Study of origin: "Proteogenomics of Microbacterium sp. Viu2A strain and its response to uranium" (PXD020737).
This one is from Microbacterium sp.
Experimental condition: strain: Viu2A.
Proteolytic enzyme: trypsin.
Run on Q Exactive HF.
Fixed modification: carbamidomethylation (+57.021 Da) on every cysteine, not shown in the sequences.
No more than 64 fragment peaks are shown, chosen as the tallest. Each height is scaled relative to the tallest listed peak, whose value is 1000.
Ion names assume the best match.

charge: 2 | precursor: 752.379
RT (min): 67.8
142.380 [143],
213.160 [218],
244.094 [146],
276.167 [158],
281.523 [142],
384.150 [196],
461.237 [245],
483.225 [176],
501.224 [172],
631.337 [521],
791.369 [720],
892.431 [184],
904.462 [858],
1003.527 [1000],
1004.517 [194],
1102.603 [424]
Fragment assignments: 461.237 = y4; 631.337 = y6; 791.369 = y7; 904.462 = y8; 1003.527 = y9; 1102.603 = y10; 501.224 = b6; 384.150 = b5-H2O; 483.225 = b6-H2O; 213.160 = internal VI; 244.094 = internal DQ
Likeliest peptide: ADAGSVVICGIDQAK, probability 0.90
Calculated mass: 1502.7399 Da | Share of listed intensity explained: 85% | Backbone bonds with an ion: 6 of 14 | Measured neutral mass: 1502.743 Da